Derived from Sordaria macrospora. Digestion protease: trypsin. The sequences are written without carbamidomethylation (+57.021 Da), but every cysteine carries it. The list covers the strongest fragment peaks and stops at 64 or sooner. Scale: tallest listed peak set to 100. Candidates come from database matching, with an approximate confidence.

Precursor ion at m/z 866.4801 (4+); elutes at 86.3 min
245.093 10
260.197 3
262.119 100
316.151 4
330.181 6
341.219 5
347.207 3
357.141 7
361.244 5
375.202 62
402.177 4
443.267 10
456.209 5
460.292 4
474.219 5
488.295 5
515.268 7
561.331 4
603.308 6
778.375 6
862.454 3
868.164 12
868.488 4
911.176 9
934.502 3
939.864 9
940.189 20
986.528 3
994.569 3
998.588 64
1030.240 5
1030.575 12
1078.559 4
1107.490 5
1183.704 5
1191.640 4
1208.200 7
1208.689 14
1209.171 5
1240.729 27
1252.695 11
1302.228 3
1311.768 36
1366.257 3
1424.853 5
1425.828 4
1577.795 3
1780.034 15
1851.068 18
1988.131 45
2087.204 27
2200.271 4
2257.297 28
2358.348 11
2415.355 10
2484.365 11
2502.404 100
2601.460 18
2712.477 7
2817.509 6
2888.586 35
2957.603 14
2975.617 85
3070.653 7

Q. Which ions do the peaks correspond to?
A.
mz,ion
245.09,b2-NH3
260.20,y2
262.12,b2
316.15,int. SEV
341.22,int. NLL
347.21,a3
361.24,y3
375.20,b3
561.33,y5
939.86,y29^3
994.57,y20^2
998.59,y9
1030.24,y32^3
1030.58,y32^3 isotope
1183.70,y11
1208.20,y25^2
1240.73,y12
1311.77,y13
1424.85,y14
1780.03,y18
1851.07,y19
1988.13,y20
2087.20,y21
2200.27,y22
2257.30,y23
2358.35,y24
2415.36,y25
2484.37,y26-H2O
2502.40,y26
2601.46,y27
2712.48,y28-H2O
2888.59,y30
2957.60,y31-H2O
2975.62,y31
3070.65,y32-H2O

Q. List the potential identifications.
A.
#1 FNLLSASEVSGTGLVHAGANLLAGGKPLQVAETLK - secure